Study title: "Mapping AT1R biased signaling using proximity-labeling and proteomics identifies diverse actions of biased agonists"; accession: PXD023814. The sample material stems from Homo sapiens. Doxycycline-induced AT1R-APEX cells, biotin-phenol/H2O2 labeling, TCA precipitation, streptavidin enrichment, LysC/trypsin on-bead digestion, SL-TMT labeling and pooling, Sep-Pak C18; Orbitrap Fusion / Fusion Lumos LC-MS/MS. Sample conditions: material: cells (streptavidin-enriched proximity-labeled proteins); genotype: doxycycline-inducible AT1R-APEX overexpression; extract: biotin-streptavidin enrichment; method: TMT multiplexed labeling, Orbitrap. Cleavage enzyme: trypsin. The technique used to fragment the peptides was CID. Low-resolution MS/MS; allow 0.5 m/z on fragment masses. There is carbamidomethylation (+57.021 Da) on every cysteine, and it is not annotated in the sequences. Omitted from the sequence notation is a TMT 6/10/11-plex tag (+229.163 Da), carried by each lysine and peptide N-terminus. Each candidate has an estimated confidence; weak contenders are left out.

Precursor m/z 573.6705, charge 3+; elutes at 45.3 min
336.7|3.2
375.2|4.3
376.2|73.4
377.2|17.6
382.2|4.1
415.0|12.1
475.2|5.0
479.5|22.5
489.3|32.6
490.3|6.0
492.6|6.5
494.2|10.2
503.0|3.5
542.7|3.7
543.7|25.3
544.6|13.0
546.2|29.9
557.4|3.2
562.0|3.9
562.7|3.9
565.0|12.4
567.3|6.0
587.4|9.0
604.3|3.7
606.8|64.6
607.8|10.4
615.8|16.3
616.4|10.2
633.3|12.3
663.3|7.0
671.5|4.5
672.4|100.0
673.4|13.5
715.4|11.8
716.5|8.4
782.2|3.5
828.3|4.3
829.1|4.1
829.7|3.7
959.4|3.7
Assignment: DASLVLEESGLK
Confidence: 99%
Alternatives: none in contention
Chemical formula: C70[13C]8H133N15[15N]2O25 | Calculated monoisotopic mass: 1717.9868 Da | Precursor mass error: +1.7 ppm | Intensity explained: 72% | Bond coverage: 7 of 11 | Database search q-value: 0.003 | Source protein: Protein Daple (CCDC88C, Q9P219) | Residues: 484-495 | Organism: Homo sapiens
Matched peaks:
376.2 → y1
377.2 → y1 isotope
415.0 → b6^2+
475.2 → a3
479.5 → b7^2+
489.3 → y2
490.3 → y2 isotope
546.2 → y3
587.4 → b9^2+
606.8 → b10-H2O^2+
615.8 → b10^2+
633.3 → y4
663.3 → b11-H2O^2+
672.4 → b11^2+
715.4 → b5
828.3 → b6